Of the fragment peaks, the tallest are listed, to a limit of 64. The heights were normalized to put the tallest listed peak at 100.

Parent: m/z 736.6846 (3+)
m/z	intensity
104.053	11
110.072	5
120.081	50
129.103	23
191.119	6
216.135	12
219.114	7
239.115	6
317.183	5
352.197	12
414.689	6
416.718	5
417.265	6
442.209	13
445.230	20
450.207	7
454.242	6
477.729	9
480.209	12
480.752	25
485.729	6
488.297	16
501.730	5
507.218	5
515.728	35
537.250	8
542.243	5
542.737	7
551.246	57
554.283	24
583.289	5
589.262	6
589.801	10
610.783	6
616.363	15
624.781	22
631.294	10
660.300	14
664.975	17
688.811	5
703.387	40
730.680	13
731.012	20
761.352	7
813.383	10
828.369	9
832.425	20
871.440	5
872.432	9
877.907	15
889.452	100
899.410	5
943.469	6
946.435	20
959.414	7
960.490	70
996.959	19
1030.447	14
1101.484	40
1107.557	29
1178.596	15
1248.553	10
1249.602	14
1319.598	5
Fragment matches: 104.05 = imm(M), 110.07 = imm(H), 120.08 = imm(F), 129.10 = y1-H2O, 216.14 = b2, 219.11 = b4-NH3²⁺, 239.12 = TH internal, 317.18 = b3, 352.20 = y6²⁺, 414.69 = b7²⁺, 416.72 = y7²⁺, 445.23 = y8²⁺, 454.24 = b4, 480.21 = b8²⁺, 480.75 = y9²⁺, 488.30 = y4, 507.22 = b9-NH3²⁺, 515.73 = b9²⁺, 542.24 = b10-H2O²⁺, 542.74 = b10-NH3²⁺, 551.25 = b10²⁺, 554.28 = y10²⁺, 583.29 = b5, 589.80 = y11²⁺, 624.78 = b11²⁺, 631.29 = y17³⁺, 660.30 = b12²⁺, 664.98 = y18³⁺, 688.81 = b13²⁺, 703.39 = y6, 730.68 = precursor-H2O³⁺, 731.01 = precursor-NH3³⁺, 813.38 = y15²⁺, 828.37 = b7, 832.43 = y7, 871.44 = y8-H2O, 872.43 = y8-NH3, 877.91 = y16²⁺, 889.45 = y8, 943.47 = y9-NH3, 946.44 = y17²⁺, 959.41 = b8, 960.49 = y9, 996.96 = y18²⁺, 1030.45 = b9, 1101.48 = b10, 1107.56 = y10, 1178.60 = y11, 1248.55 = b11, 1319.60 = b12
ID: SKTHENMMAAFAGESQANRK
Certainty: very strong
Molecular formula: C90H146N30O31S2 | Monoisotopic mass: 2207.0212 Da | Cleavages seen: 13 of 19 | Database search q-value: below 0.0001 | Taxon: Nitratidesulfovibrio vulgaris

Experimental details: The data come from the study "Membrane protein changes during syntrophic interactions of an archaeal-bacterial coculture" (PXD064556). The study covers Nitratidesulfovibrio vulgaris str. Hildenborough and Methanococcus maripaludis S2. Experimental condition: material: whole cells; medium: CCMA medium, anaerobic, 37 °C; time: stationary phase. Peptides were produced with trypsin as the protease. Measured on Orbitrap Exploris 480 (HCD).